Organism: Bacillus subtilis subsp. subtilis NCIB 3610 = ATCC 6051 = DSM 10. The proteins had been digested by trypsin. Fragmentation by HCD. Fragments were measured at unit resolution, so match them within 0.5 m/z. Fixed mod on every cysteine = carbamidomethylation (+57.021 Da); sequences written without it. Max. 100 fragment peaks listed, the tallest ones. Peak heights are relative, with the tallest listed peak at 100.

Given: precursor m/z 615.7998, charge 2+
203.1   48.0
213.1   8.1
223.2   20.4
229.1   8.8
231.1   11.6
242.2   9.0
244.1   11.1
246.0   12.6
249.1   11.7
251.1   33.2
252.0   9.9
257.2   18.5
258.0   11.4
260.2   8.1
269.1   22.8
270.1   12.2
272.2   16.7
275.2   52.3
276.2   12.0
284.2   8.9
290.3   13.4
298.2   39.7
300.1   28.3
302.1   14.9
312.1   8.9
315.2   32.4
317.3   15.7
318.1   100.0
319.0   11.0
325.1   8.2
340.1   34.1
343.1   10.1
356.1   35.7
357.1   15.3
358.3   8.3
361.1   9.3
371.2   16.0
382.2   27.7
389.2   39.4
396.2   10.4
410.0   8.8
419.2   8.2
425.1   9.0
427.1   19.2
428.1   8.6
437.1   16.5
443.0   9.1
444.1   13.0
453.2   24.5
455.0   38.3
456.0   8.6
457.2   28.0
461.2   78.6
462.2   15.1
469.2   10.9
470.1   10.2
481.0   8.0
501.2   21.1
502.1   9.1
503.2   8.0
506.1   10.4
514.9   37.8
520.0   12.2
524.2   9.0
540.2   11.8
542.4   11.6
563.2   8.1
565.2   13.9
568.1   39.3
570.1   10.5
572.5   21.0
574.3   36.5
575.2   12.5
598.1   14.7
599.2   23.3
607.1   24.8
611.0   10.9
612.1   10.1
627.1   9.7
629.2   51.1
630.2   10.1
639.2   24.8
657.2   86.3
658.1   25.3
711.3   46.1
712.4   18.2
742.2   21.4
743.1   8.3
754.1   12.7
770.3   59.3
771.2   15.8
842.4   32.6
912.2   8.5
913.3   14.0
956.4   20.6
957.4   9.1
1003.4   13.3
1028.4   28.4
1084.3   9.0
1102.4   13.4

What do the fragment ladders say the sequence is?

Precursor at m/z 615.7998 and 2+, hence neutral mass 1229.585 Da.

With water plus a proton (19.018) as the starting point, the y ladder from the C-terminus reads:
y2 275.2: +256.2 = tentatively K/Q + K/Q
y3 461.2: +186.0 = W
y4 574.3: +113.1 = L/I
y5 711.3: +137.0 = H
y6 842.4: +131.1 = M
From the final y ion to the full peptide (MH+): 388.2 = an unread stretch

b ladder from the N-terminus, baseline proton = 1.007:
b2 203.1: +202.1 = maybe A + M, or D + S, or T + T; order not shown
b3 318.1: +115.0 = D
b4 389.2: +71.1 = A
b6 657.2: +268.0 = maybe H + M; order not shown
b7 770.3: +113.1 = L/I
b8 956.4: +186.1 = W
Last b -> MH+ - H2O (whole peptide): 256.2 = tentatively K/Q + K/Q

From these steps alone: [gap 202.1]DAMHLW[gap 256.2]. Each L may be isoleucine.

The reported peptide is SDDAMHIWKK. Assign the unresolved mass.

202.1: SD, 202.059 by calculation
256.2: KK, 256.190 by calculation
Peptide mass: 1229.586 Da (calculated).

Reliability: 0.99
Interpreted peaks: 203.1 b2; 257.2 y2-H2O; 275.2 y2; 300.1 b3-H2O; 318.1 b3; 356.1 y5++; 361.1 a4; 371.2 b4-H2O; 389.2 b4; 457.2 y7++; 461.2 y3; 462.2 y3 isotope; 514.9 y8++; 574.3 y4; 575.2 y4 isotope; 639.2 b6-H2O; 657.2 b6; 658.1 b6 isotope; 711.3 y5; 712.4 y5 isotope; 770.3 b7; 771.2 b7 isotope; 842.4 y6; 956.4 b8; 957.4 b8 isotope